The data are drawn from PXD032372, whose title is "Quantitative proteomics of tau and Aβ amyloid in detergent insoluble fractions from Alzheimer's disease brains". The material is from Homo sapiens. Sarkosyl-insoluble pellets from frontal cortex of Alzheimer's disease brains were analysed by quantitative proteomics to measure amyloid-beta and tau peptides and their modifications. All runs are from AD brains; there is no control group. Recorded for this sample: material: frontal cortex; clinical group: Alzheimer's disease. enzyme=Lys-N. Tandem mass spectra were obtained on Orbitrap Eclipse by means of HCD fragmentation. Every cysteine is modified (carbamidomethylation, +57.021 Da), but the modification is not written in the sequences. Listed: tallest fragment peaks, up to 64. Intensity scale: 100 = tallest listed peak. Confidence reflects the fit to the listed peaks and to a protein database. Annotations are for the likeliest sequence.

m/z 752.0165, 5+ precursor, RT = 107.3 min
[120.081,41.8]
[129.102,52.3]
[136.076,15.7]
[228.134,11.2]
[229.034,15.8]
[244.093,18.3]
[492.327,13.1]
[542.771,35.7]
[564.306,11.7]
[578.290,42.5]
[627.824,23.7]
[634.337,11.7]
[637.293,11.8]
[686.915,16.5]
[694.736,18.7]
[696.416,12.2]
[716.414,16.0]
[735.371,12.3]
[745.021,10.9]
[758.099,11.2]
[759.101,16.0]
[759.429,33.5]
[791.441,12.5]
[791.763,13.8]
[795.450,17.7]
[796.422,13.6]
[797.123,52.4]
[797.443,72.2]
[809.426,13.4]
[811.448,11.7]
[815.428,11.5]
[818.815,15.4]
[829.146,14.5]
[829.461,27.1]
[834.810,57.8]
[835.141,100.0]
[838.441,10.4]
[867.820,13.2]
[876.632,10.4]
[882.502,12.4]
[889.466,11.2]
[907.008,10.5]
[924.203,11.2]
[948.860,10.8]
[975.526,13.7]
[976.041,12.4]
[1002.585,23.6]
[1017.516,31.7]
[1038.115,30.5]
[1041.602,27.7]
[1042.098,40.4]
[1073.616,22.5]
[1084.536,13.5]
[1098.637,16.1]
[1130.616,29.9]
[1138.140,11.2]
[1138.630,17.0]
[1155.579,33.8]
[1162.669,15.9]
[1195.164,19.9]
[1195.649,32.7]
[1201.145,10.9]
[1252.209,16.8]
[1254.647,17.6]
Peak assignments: 835.141 y21(3+)+i | 834.810 y21(3+) | 797.123 y20(3+) | 578.290 b11(2+) | 120.081 Imm-F | 542.771 b10(2+) | 1155.579 b11 | 759.429 y6 | 1017.516 y8 | 1038.115 y17(2+) | 1130.616 y9 | 627.824 b12(2+) | 1002.585 y16(2+) | 1073.616 y18(2+) | 1195.164 y20(2+) | 244.093 int(NE) | 1254.647 b12 | 759.101 y19(3+) | 1084.536 b10 | 867.820 y22(3+) | 492.327 b4 | 696.416 b6 | 811.448 b7 | 634.337 y10(2+) | 228.134 int(LN) | 1138.140 y19(2+) | 948.860 y25(3+)
Top hit: KHILGFDTGDAVLNEAAQILRLLHIEELRELQT 0.99
Modifications: none; Calculated mass: 3755.0370 Da; Matched intensity: 52%; Bond coverage: 16 of 32; Protein match: RNA transcription, translation and transport factor protein (RTRAF, Q9Y224); Species: Homo sapiens